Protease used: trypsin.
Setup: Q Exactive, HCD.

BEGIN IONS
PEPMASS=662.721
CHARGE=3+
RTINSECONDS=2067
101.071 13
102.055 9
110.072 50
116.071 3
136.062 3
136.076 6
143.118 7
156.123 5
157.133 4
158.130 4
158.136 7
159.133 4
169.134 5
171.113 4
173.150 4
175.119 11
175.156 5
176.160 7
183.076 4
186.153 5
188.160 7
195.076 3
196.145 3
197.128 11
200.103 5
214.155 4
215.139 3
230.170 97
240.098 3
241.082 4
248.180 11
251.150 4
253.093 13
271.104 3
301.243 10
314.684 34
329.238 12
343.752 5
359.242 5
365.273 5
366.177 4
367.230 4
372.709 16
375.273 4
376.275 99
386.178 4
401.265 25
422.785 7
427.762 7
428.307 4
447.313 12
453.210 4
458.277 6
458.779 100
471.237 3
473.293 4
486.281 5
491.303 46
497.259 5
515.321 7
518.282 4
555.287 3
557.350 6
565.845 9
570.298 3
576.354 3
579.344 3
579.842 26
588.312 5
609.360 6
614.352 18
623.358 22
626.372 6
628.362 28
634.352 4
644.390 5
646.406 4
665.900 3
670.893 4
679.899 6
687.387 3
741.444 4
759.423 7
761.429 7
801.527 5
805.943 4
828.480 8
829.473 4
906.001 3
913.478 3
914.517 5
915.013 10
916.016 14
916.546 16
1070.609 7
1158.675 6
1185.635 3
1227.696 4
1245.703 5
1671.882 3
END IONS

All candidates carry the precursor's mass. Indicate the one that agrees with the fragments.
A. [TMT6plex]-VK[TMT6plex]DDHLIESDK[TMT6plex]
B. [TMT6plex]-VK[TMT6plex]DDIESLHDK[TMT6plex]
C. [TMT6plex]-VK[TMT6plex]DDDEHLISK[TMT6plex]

B
Count the b and y ions that match: 12 for A, 21 for B and 11 for C.

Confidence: secure, 99%
Interpreted peaks:
- b4++, 458.779
- y1, 376.275
- tag ion, 230.170
- immonium H, 110.072
- y2, 491.303
- y3++, 314.684
- y3, 628.362
- b6++, 579.842
- b3++, 401.265
- b7++, 623.358
- b7-H2O++, 614.352
- b4, 916.546
- internal-HD, 253.093
- b1, 329.238
- a1, 301.243
- immonium E, 102.055
- y5, 828.480
- b5++, 515.321
- y7, 1070.609
- b8++, 679.899
- b6, 1158.675
- b3, 801.527
- b2++, 343.752
- b7, 1245.703
- b10++, 805.943
- y4, 741.444
- b8-H2O++, 670.893
- internal-SLHD, 453.210
- internal-LH, 251.150
- y2-H2O, 473.293
- internal-LHD, 366.177
- b7-H2O, 1227.696
- y8, 1185.635